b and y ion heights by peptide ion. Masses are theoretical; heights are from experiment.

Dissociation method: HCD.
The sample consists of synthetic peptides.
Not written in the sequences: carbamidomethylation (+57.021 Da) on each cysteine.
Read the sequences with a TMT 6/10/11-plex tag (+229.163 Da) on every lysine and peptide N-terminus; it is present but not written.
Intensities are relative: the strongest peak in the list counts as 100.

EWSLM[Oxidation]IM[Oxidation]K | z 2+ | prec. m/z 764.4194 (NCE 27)
359.213/100 b1
376.276/42 y1
523.311/33 y2
545.292/45 b2
585.317/7 y7++
632.324/32 b3
636.395/23 y3
745.408/35 b4
783.431/14 y4
892.444/15 b5
896.515/14 y5
983.547/20 y6
1005.528/20 b6
1152.563/8 b7
1169.626/22 y7

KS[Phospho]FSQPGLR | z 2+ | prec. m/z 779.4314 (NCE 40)
175.119/97 y1
288.203/5 y2
345.224/5 y3
442.277/100 y4
570.336/11 y5
587.428/31 b1
804.436/27 y7

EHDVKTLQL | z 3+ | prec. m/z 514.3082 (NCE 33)
132.102/14 y1
248.639/22 b2++
260.160/31 y2
306.153/100 b3++
355.687/33 b4++
359.213/11 b1
373.245/3 y3
496.272/14 b2
534.316/97 b5++
584.840/75 b6++
611.299/25 b3
641.382/97 b7++
705.411/22 b8++
831.550/8 y5

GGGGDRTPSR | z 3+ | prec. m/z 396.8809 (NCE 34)
175.119/77 y1
180.106/20 y3++
262.151/20 y2
308.680/97 y5++
359.204/100 y3
365.196/45 b6++
401.235/25 b3
415.720/38 b7++
458.256/45 b4
460.251/49 y4
507.762/47 b9++
573.283/87 b5

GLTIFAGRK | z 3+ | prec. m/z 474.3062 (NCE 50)
287.192/58 b1
376.276/34 y1
400.276/79 b2
404.256/2 y5++
501.323/100 b3
614.407/24 b4
660.435/2 y4
761.476/6 b5
807.504/4 y5
832.513/1 b6
920.588/1 y6
1021.636/1 y7

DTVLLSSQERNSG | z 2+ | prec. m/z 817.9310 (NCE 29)
277.114/6 y3
345.197/100 b1
433.215/50 y4
446.245/45 b2
545.313/70 b3
562.258/9 y5
658.397/88 b4
679.878/43 b10++
690.317/7 y6
736.899/26 b11++
771.481/63 b5
777.349/17 y7
780.415/38 b12++
858.513/26 b6
864.381/60 y8
945.545/10 b7
977.465/37 y9
1073.604/9 b8
1090.549/42 y10
1189.617/13 y11
1202.647/18 b9
1290.665/38 y12

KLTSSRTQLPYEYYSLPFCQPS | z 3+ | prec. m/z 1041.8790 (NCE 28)
106.050/5 y1
203.103/91 y2
331.161/8 y3
491.192/9 y4
587.428/2 b1
680.919/6 b8++
700.512/2 b2
735.313/64 y6
737.461/21 b9++
848.397/5 y7
867.519/6 b11++
1013.572/16 b13++
1095.104/21 b14++
1138.620/46 b15++
1195.162/100 b16++
1317.223/10 b18++
1397.238/5 b19++
1461.267/8 b20++
1473.915/2 b9

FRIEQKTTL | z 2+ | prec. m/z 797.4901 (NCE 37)
377.239/11 b1
533.340/22 b2
609.374/11 y8++
630.895/27 b6++
646.424/5 b3
681.419/27 b7++
691.455/13 y4
731.943/29 b8++
775.466/100 b4
819.514/22 y5
903.525/9 b5
948.556/10 y6
1061.640/13 y7
1217.741/4 y8

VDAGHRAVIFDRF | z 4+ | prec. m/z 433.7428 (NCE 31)
166.086/11 y1
289.166/14 b6+++
292.645/5 y4++
312.845/14 b7+++
322.187/21 y2
329.239/7 b1
345.868/10 b8+++
349.187/3 y5++
387.549/5 y9+++
406.556/3 y10+++
430.235/5 y11+++
437.214/46 y3
444.266/57 b2
468.764/47 b7++
512.290/7 y8++
515.303/7 b3
518.298/100 b8++
572.324/7 b4
574.841/23 b9++
580.820/16 y9++
584.283/81 y4
609.331/15 y10++
644.849/4 y11++
697.367/16 y5
702.363/3 y12++
867.472/2 y7

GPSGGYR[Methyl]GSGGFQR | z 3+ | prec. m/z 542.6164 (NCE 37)
175.119/99 y1
287.192/32 b1
303.178/12 y2
326.164/3 y6++
384.244/2 b2
439.733/3 y8++
450.246/6 y3
459.753/30 b7++
471.276/15 b3
488.264/4 b8++
507.267/22 y4
528.298/32 b4
549.776/3 y10++
560.291/9 b10++
564.289/46 y5
585.319/100 b5
588.802/76 b11++
621.802/8 y12++
651.321/23 y6
662.336/60 b12++
670.329/38 y13++
708.342/91 y7
726.365/70 b13++
748.383/28 b6